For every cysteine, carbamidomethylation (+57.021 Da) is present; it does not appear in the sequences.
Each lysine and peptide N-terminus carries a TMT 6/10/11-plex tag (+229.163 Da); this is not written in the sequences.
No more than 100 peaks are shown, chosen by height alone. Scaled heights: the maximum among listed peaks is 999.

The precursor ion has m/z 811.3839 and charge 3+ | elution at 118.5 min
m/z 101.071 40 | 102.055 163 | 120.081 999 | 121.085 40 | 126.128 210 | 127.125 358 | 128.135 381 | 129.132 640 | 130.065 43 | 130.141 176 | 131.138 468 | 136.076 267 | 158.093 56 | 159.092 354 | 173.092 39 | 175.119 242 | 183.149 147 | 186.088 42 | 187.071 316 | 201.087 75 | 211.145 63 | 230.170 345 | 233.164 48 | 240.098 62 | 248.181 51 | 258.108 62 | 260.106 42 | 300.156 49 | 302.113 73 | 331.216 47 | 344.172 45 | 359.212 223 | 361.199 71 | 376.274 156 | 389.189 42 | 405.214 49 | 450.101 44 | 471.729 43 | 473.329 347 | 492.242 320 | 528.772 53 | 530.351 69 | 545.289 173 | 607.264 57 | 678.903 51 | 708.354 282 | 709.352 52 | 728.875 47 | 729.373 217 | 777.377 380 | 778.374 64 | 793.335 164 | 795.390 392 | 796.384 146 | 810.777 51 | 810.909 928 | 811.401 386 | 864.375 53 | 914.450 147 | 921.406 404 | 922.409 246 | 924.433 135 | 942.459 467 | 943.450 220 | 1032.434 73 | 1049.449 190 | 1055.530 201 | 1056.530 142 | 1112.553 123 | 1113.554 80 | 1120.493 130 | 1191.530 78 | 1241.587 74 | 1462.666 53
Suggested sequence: EWYSFLGEAAQGAWDMWR (high, 99%)
Modified residues: only the fixed ones | Theoretical neutral mass: 2431.1258 Da | Backbone bonds with an ion: 17 of 17 | Organism: Felis catus | Specificity: one end was not made by the enzyme
Marked peaks:
  101.07 Q immonium
  102.06 E immonium
  120.08 F immonium
  121.09 F immonium isotope
  126.13 tag reporter
  127.13 tag reporter
  128.14 tag reporter
  129.13 tag reporter
  130.14 tag reporter
  131.14 tag reporter
  136.08 Y immonium
  158.09 y1-NH3
  159.09 W immonium
  173.09 int. EA-CO
  175.12 y1
  186.09 int. QG
  187.07 int. GE
  201.09 int. EA
  230.17 cleaved tag
  240.10 int. GEA-H2O
  258.11 int. GEA
  300.16 int. LGE
  302.11 int. WD
  331.22 a1
  344.17 y2-NH3
  359.21 b1
  361.20 y2
  405.21 int. SFLG
  492.24 y3
  545.29 b2
  607.26 y4
  708.35 b3
  709.35 b3 isotope
  777.38 b4-H2O
  778.37 b4-H2O isotope
  793.34 y5
  795.39 b4
  864.38 y6
  921.41 y7
  922.41 y7 isotope
  924.43 b5-H2O
  942.46 b5
  1032.43 y8-NH3
  1049.45 y8
  1055.53 b6
  1056.53 b6 isotope
  1112.55 b7
  1113.55 b7 isotope
  1120.49 y9
  1191.53 y10
  1241.59 b8

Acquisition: Organism of origin: Felis catus. Sample details: material: serum. Proteolytic enzyme: trypsin. Measurements were performed with Q Exactive as the instrument.